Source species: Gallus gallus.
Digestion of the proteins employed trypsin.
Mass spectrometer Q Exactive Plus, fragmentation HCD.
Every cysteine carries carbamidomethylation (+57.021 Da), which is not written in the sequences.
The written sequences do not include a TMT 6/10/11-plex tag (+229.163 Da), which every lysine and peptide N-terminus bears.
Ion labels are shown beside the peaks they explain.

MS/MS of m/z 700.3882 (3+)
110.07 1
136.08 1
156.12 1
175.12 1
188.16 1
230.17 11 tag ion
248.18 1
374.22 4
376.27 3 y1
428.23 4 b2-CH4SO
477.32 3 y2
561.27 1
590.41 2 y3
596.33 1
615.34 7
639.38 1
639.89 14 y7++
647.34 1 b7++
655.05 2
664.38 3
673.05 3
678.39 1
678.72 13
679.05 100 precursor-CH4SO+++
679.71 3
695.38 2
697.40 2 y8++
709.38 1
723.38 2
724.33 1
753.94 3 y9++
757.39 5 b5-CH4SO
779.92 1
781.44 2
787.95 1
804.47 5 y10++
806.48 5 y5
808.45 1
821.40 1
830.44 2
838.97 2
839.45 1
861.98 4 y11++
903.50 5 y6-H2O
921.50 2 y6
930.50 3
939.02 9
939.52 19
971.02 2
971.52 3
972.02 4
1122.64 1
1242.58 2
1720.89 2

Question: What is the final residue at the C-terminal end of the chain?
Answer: Lysine, i.e. K.

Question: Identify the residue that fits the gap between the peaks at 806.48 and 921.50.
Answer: gap=115.02; residue=aspartate (D); residue mass=115.03

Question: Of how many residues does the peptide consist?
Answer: Residues: 12.

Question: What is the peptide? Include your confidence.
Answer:
- M(ox)DTIDKDSELTK, 99%

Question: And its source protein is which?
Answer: ubiquitinyl hydrolase 1 (USP9, E1BWJ5), residues 1955 to 1966; number of other genes with the same peptide: 1.